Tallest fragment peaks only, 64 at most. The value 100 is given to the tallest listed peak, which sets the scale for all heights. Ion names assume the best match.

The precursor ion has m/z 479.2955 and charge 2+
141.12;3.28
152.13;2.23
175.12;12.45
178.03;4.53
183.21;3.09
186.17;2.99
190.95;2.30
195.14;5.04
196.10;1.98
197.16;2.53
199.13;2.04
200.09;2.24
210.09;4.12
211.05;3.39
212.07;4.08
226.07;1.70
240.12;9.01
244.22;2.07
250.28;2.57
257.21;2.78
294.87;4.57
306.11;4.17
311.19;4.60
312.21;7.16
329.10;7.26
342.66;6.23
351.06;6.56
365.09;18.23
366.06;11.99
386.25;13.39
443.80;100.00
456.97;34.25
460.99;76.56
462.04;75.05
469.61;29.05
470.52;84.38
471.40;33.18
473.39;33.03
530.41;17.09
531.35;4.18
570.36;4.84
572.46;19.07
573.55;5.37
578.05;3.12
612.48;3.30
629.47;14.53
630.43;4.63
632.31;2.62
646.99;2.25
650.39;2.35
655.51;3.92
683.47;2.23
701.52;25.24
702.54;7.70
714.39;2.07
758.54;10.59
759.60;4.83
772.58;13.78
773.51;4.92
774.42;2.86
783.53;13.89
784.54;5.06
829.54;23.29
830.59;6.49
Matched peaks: 175.12 -> y1 +R | 473.39 -> y3 +LK(+57.02) | 530.41 -> y4 +G | 629.47 -> y5 +V | 758.54 -> y6 +E | 829.54 -> y7 +A | 783.53 -> b7 | 612.48 -> y5-NH3 | 183.21 -> b2-NH3 | 311.19 -> b3-H2O | 312.21 -> b3-NH3 | 570.36 -> a6 | 470.52 -> prec-H2O++ | 531.35 -> y4 13C | 630.43 -> y5 13C | 759.60 -> y6 13C | 784.54 -> b7 13C | 830.59 -> y7 13C
Candidates:
1. KAEVGLK(+57.02)R (20%)
2. K(+57.02)AEVGLKR (20%)
3. (+57.02)-KAEVGLKR (15%)
Same sequence; the site is what is uncertain.

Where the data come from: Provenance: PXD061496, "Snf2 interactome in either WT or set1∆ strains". Sample source (organism): Saccharomyces cerevisiae. The sample: material: Snf2-GFP affinity purification; extract: GFP nanobody pull-down, in-gel trypsin digest. Digestion of the proteins employed trypsin. Data acquired on Orbitrap Fusion. Expect fragment mass errors of up to 0.5 m/z.